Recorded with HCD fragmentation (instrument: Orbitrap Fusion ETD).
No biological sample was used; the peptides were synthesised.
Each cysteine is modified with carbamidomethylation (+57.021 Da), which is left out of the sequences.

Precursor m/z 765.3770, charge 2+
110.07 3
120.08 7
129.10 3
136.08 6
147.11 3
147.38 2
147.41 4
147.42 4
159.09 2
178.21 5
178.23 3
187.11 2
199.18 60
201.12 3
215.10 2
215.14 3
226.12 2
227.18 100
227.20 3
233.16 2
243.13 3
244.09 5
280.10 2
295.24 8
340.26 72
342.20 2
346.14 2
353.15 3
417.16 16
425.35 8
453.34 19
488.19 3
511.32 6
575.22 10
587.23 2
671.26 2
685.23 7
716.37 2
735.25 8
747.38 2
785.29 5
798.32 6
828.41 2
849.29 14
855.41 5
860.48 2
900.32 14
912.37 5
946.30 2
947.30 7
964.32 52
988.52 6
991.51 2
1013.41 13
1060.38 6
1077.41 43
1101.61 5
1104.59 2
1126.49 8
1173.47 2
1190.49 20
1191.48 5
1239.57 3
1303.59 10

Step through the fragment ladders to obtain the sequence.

Taking the precursor at m/z 765.3770 with its charge of 2+, we get a neutral mass of 1528.739 Da.

y ladder, read from the C-terminal end, beginning with water plus a proton (19.018):
y2 280.10: +261.08 = a gap (could be C(+57.02) + T, or M(+15.99) + N, in either order)
y3 417.16: +137.06 = H
y4 488.19: +71.03 = A
y5 575.22: +87.03 = S
y6 735.25: +160.03 = C(+57.02)
y7 849.29: +114.04 = N
y8 964.32: +115.03 = D
y9 1077.41: +113.09 = L/I
y10 1190.49: +113.08 = L/I
Last y ion to whole peptide (MH+): 339.26 = a gap, left open

For the b series, read from the N-terminus and start from a proton (1.007):
b2 227.18: +226.17 = a gap consistent with L/I + L/I
b3 340.26: +113.08 = L/I
b4 453.34: +113.08 = L/I

Partial sequence: [226.17 Da]LLLDNCSAH[261.08 Da]. Mass does not tell L from I, so L stands for either.

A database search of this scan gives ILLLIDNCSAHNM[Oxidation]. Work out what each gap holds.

226.17 = IL (calculated 226.168)
261.08 = NM[Oxidation] (calculated 261.078)
Total: 1528.738 Da calculated, 1528.739 Da from the precursor.

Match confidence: 0.99
Peak labels: 280.10 [y2 +NM[Oxidation]], 417.16 [y3 +H], 488.19 [y4 +A], 575.22 [y5 +S], 735.25 [y6 +C], 849.29 [y7 +N], 964.32 [y8 +D], 1077.41 [y9 +I], 1190.49 [y10 +L], 227.18 [b2 +IL], 340.26 [b3 +L], 453.34 [b4 +L], 353.15 [y3-CH4SO], 671.26 [y6-CH4SO], 785.29 [y7-CH4SO], 900.32 [y8-CH4SO], 946.30 [y8-H2O], 947.30 [y8-NH3], 1013.41 [y9-CH4SO], 1060.38 [y9-NH3], 1126.49 [y10-CH4SO], 1173.47 [y10-NH3], 587.23 [y10-NH3(2+)], 1239.57 [y11-CH4SO], 199.18 [a2], 425.35 [a4], 342.20 [internal-LID], 110.07 [imm(H)], 1191.48 [y10 M+1]